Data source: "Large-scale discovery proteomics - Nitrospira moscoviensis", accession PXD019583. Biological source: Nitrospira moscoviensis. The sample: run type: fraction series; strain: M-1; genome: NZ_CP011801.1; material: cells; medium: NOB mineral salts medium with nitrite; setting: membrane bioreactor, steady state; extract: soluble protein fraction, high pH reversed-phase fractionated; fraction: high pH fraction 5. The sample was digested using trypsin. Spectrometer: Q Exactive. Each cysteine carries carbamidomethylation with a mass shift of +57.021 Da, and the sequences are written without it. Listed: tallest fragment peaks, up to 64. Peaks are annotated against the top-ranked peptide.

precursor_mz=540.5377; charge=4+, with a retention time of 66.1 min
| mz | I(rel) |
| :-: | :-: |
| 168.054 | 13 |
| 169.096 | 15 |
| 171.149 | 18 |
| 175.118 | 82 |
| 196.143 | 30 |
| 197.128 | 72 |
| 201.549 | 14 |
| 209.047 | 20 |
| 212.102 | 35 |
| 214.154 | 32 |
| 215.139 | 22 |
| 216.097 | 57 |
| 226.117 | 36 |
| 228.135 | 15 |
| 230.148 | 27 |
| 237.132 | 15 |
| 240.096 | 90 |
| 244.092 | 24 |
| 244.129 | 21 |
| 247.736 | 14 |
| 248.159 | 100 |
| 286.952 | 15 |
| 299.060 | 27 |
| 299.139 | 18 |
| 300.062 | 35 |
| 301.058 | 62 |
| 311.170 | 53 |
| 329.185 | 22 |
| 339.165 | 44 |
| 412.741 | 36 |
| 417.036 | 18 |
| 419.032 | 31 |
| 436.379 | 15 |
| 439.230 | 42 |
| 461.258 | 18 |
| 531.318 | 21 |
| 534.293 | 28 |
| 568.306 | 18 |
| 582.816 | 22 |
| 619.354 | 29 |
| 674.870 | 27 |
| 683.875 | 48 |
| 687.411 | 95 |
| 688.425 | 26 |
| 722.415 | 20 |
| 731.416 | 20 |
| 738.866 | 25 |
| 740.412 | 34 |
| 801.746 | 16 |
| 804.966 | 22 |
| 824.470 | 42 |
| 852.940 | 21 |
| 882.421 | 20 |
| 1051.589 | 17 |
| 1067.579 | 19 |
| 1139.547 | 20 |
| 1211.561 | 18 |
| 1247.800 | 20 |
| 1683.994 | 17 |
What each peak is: a2+ = 214.154 | y2-H2O+ = 230.148 | y2+ = 248.159 | b3-H2O+ = 311.170 | b3+ = 329.185 | b4-H2O+ = 439.230 | b8++ = 461.258 | y14+++ = 568.306 | y12++ = 738.866 | y7+ = 882.421 | y9+ = 1139.547
ID: QLSQILTHVEKLDQYDTK 90%
Modified residues: none
Formula: C95H155N25O32
Calculated mass: 2158.1270 Da
Mass error: -2.5 ppm
Matched intensity: 20%
Taxon: Nitrospira moscoviensis
Measured neutral mass: 2158.122 Da
Order not fixed by the main ion series: Q1-S3, T7-H8, E10-K11, L12-D16, T17-K18